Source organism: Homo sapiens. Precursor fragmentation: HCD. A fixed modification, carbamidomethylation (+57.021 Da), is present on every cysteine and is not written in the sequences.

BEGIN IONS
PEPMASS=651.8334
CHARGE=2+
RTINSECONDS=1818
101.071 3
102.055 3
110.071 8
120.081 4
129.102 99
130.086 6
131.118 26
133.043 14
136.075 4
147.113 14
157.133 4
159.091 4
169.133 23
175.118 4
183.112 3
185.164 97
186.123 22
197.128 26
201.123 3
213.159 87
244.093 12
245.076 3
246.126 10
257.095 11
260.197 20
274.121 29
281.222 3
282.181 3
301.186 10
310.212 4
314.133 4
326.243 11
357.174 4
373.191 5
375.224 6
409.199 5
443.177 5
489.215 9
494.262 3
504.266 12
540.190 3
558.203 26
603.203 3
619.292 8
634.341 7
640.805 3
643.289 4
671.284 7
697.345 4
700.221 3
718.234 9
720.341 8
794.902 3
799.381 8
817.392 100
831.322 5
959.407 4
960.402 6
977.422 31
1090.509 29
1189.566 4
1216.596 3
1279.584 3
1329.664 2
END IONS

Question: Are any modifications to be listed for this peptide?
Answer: The answer is no.

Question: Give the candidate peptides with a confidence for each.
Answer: IVICPTDEDLK (confident)

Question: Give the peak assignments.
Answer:
102.055	imm E
129.102	y1-H2O+
130.086	y1-NH3+
133.043	imm C(cam)
147.113	y1+
185.164	a2+
213.159	b2+
245.076	internal-DE
246.126	internal-IC-CO
260.197	y2+
274.121	internal-IC
314.133	internal-PTD
326.243	b3+
373.191	internal-VIC
375.224	y3+
409.199	y7++
443.177	internal-PTDE
489.215	y8++
504.266	y4+
558.203	internal-PTDED
619.292	y5+
671.284	internal-PTDEDL
720.341	y6+
799.381	y7-H2O+
817.392	y7+
959.407	y8-H2O+
960.402	y8-NH3+
977.422	y8+
1090.509	y9+
1189.566	y10+